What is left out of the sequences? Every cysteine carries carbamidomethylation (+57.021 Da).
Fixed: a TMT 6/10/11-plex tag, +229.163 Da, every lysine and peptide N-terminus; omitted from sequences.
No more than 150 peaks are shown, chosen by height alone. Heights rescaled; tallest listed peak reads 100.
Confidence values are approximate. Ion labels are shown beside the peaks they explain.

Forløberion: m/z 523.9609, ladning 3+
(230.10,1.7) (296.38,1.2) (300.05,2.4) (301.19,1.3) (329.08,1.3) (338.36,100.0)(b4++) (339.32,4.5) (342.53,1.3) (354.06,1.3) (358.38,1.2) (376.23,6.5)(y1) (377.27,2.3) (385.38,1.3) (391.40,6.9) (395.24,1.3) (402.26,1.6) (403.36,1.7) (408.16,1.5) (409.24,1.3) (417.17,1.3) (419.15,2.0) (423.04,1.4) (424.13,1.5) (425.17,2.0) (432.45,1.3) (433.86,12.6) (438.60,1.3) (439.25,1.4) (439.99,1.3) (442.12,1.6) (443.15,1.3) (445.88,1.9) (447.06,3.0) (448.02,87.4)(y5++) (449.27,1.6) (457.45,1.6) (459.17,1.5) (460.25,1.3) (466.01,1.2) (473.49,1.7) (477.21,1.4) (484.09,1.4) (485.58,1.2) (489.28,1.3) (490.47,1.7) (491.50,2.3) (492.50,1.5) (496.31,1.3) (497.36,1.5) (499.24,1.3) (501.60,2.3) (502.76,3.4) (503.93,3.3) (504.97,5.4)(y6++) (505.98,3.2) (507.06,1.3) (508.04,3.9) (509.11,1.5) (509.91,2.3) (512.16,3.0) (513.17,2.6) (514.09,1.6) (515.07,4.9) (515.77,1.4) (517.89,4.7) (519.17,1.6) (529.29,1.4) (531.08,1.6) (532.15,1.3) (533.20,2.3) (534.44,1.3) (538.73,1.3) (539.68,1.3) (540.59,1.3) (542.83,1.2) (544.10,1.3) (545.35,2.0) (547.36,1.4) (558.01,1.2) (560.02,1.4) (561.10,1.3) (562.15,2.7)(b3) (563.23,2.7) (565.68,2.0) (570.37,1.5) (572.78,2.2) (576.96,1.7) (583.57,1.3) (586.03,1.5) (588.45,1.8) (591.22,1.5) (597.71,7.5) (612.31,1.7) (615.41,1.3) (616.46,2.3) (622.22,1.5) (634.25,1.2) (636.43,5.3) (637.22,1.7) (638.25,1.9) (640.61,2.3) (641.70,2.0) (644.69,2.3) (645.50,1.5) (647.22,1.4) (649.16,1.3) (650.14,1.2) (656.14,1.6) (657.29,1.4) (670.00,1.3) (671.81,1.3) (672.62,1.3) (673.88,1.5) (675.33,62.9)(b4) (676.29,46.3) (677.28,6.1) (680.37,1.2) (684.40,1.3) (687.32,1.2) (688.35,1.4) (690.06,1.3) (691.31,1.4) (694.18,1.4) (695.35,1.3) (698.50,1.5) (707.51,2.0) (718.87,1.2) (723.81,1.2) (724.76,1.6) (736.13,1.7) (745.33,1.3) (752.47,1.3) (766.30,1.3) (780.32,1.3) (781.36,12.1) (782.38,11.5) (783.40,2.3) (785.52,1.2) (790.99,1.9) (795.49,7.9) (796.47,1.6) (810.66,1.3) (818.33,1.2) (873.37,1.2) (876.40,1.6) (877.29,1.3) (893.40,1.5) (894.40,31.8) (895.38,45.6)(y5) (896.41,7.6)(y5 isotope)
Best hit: M[Oxidation]GQIIQYDK
Conf.: 65%
Other candidates: other 35%

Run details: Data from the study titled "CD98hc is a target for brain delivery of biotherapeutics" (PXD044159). Species of origin: Homo sapiens. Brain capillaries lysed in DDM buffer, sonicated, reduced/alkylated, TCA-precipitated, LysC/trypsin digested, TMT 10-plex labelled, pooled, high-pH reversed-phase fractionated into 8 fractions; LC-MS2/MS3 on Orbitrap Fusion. The protease used was trypsin. Mass spectrometer: Orbitrap Fusion. Fragmentation method: CID. Fragment m/z values are accurate only to about 0.5.